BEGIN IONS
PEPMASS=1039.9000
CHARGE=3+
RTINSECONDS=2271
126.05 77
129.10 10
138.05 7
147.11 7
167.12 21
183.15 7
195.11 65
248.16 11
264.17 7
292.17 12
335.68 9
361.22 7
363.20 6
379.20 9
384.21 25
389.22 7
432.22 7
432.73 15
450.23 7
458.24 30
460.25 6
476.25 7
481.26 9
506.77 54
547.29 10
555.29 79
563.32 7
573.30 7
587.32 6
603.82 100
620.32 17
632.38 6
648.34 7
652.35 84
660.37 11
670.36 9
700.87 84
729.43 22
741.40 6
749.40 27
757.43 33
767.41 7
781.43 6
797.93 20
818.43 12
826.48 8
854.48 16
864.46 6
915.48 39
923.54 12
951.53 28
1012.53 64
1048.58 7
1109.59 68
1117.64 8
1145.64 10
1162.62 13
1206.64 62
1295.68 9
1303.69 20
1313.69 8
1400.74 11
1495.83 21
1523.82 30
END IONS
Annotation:
y_12^2+	603.82
y_14^2+	700.87
y_13^2+	652.35
y_11^2+	555.29
y_11	1109.59
b_2	195.11
y_10	1012.53
y_12	1206.64
y_10^2+	506.77
y_9	915.48
b_16	1523.82
y_9^2+	458.24
y_15^2+	749.40
a_16	1495.83
a_2	167.12
y_13	1303.69
y_16^2+	797.93
y_6	620.32
y_17^2+	854.48
b_3	292.17
y_8	818.43
y_2	248.16
y_14	1400.74
internal PPPPAS	547.29
y_1-18	129.10
b_7	670.36
b_14-18	1295.68
b_4	379.20
b_14	1313.69
internal PPPAS	450.23
y_1	147.11
b_6	573.30
b_8	767.41
b_5	476.25
internal PPASPL	563.32
internal PPPP	389.22
a_3	264.17
internal PPPA	363.20
internal PPPPPT	587.32
b_9	864.46
internal PPPPA	460.25
Peptide call: PPPSPPPPPPPPASPLPPPPPPPPPTPSSTTK (90%)
Mods: none
Monoisotopic mass: 3116.6587 Da
Error: +6.3 ppm
Cleavages seen: 22 of 31
Observed mass: 3116.678 Da

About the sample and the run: The material is from Homo sapiens. Recorded for this sample: material: ejaculated spermatozoa. Digestion was done with trypsin. The data were collected using HCD fragmentation.